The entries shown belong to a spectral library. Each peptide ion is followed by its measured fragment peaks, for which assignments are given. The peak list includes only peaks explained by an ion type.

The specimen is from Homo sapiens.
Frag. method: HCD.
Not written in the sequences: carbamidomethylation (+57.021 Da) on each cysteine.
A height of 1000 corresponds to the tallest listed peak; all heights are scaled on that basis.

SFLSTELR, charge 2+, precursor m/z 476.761
* 718.412: 760 y6
* 700.401: 52 y6-H2O
* 605.328: 671 y5
* 587.317: 27 y5-H2O
* 518.295: 132 y4
* 500.288: 11 y4-H2O
* 431.215: 18 internal LSTE
* 417.249: 27 y3
* 348.193: 23 b3
* 330.181: 10 b3-H2O
* 318.130: 14 internal STE
* 300.120: 15 internal STE-H2O
* 288.204: 165 y2
* 271.178: 35 y2-NH3
* 235.109: 313 b2
* 207.114: 1000 a2
* 201.124: 21 internal LS
* 175.120: 82 y1
* 173.129: 15 internal LS-CO
* 158.093: 24 y1-NH3
* 120.082: 137 imm. F
How sure: almost certain

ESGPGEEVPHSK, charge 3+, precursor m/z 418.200
* 882.439: 167 y8
* 696.368: 183 y6
* 567.331: 145 y5
* 539.214: 38 b6-H2O
* 518.760: 42 y10^2+
* 512.235: 44 internal PGEEV
* 490.246: 319 y9^2+
* 481.243: 43 y9-H2O^2+
* 468.258: 1000 y4
* 450.248: 178 y4-H2O
* 441.721: 118 y8^2+
* 432.713: 42 y8-H2O^2+
* 413.168: 127 internal PGEE
* 410.168: 60 b5-H2O
* 404.207: 45 y7-H2O^2+
* 371.206: 148 y3
* 339.684: 107 y6-H2O^2+
* 327.168: 418 y9^3+
* 322.153: 31 internal PHS
* 316.117: 105 internal GEE
* 284.125: 117 internal PGE
* 235.118: 274 internal PH
* 234.633: 227 y4^2+
* 234.146: 206 y2
* 212.103: 30 internal GPG
* 199.072: 195 b2-H2O
* 187.072: 180 internal GE
* 159.077: 71 internal GE-CO
* 155.082: 150 internal GP
* 147.114: 37 y1
* 130.087: 19 y1-NH3
* 129.103: 64 y1-H2O
* 127.087: 169 internal GP-CO
* 110.072: 28 imm. H
How sure: almost certain

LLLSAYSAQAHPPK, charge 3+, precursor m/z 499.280
* 1156.582: 100 y11
* 1069.552: 86 y10
* 998.509: 218 y9
* 835.444: 441 y8
* 691.875: 30 y13^2+
* 677.376: 110 y6
* 660.351: 32 y6-NH3
* 635.336: 150 y12^2+
* 578.794: 207 y11^2+
* 549.318: 72 y5
* 535.275: 91 y10^2+
* 491.249: 32 y9-NH3^2+
* 478.284: 72 y4
* 460.270: 39 y4-H2O
* 418.226: 74 y8^2+
* 408.200: 39 internal AQAH
* 341.220: 928 y3
* 323.208: 32 y3-H2O
* 322.142: 59 internal SAY
* 304.131: 45 internal SAY-H2O
* 272.162: 75 internal LSA
* 254.151: 191 internal LSA-H2O
* 251.104: 30 internal YS
* 244.167: 200 y2
* 227.177: 420 b2
* 226.156: 31 y2-H2O
* 223.109: 30 internal YS-CO
* 209.105: 35 internal AH
* 201.124: 95 internal LS
* 199.181: 1000 a2
* 183.114: 135 internal LS-H2O
* 173.129: 79 internal LS-CO
* 159.077: 74 internal SA
* 147.113: 58 y1
* 136.076: 349 imm. Y
* 131.082: 81 internal SA-CO
* 130.087: 35 y1-NH3
* 129.103: 83 y1-H2O
* 110.072: 79 imm. H
How sure: highly likely

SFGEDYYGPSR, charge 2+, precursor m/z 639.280
* 1043.442: 879 y9
* 1025.424: 41 y9-H2O
* 986.418: 112 y8
* 857.377: 370 y7
* 742.351: 333 y6
* 630.266: 27 prec-H2O^2+
* 579.289: 329 y5
* 518.187: 31 b5-H2O
* 449.166: 23 internal FGED
* 421.173: 22 b4
* 416.224: 348 y4
* 399.200: 50 y4-NH3
* 393.177: 13 a4
* 359.204: 90 y3
* 342.177: 29 y3-NH3
* 334.139: 27 internal FGE
* 302.098: 53 internal GED
* 292.128: 123 b3
* 274.120: 12 b3-H2O
* 235.107: 209 b2
* 207.113: 1000 a2
* 205.097: 14 internal FG
* 187.071: 56 internal GE
* 185.092: 28 internal PS
* 175.119: 75 y1
* 136.076: 62 imm. Y
* 120.081: 132 imm. F
How sure: highly likely